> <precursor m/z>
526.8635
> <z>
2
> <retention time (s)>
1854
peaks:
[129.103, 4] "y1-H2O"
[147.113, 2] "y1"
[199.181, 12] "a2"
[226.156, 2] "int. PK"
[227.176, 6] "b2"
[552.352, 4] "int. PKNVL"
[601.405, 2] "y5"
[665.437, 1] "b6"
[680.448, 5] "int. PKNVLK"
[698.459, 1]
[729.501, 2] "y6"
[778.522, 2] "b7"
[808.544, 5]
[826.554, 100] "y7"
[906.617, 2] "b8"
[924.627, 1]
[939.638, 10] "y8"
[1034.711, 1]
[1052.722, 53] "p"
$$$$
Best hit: ILPKNVLKK
P(correct): 0.98
Formula: C50H93N13O11
Calculated mass: 1051.7118 Da
Precursor error: +0.7 ppm
Explained intensity: 96%
Cleavages seen: 7 of 8
From protein: Pre-mRNA-processing-splicing factor 8 (PRPF8, Q6P2Q9)
Species: Homo sapiens
Order not shown by the fragments: N5-V6

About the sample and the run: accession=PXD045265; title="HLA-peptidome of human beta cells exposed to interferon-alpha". The sample was obtained from Homo sapiens. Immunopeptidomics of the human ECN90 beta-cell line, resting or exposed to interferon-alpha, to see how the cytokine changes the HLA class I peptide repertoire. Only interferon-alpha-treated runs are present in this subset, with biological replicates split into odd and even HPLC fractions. Sample details: strain: ECN90 beta-cell line; material: pancreatic beta cells; treatment: interferon-alpha; fraction: odd HPLC fractions pool. Peptides analyzed as is, no protease digest. The instrument used was Q Exactive HF.